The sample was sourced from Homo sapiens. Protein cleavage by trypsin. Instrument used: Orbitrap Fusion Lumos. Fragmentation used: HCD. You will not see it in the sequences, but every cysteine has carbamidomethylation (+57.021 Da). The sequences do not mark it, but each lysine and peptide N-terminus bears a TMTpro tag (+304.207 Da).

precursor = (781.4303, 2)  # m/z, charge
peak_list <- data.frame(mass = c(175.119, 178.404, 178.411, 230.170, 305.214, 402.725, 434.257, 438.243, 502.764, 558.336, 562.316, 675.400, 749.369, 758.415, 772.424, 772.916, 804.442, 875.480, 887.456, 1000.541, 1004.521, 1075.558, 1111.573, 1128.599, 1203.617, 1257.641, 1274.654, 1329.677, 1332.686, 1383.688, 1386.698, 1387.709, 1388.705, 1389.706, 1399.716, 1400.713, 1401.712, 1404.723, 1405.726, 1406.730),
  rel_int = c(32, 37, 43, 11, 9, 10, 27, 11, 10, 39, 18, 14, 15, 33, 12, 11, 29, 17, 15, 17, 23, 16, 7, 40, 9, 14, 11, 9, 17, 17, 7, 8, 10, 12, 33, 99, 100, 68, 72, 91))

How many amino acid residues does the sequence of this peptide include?
Number of residues: 11.

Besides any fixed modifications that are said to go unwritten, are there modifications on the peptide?
No.

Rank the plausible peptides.
EQLEAEAQALR
Certainty: firm, 99%

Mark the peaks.
175.12 (y1+) | 305.21 (whole tag) | 434.26 (b1+) | 558.34 (y5+) | 562.32 (b2+) | 675.40 (b3+) | 758.42 (y7+) | 772.42 (p-H2O++) | 772.92 (p-NH3++) | 804.44 (b4+) | 875.48 (b5+) | 887.46 (y8+) | 1000.54 (y9+) | 1004.52 (b6+) | 1075.56 (b7+) | 1111.57 (y10-NH3+) | 1128.60 (y10+) | 1203.62 (b8+) | 1274.65 (b9+)

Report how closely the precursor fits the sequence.
The calculated m/z equals 781.4289; accordingly, the error equals +1.8 ppm.

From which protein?
Pre-B-cell leukemia transcription factor-interacting protein 1 (PBXIP1, Q96AQ6), residues 385 to 395.

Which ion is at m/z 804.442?
It is b4+ at m/z 804.442: the first 4 residues (EQLE), charge 1+.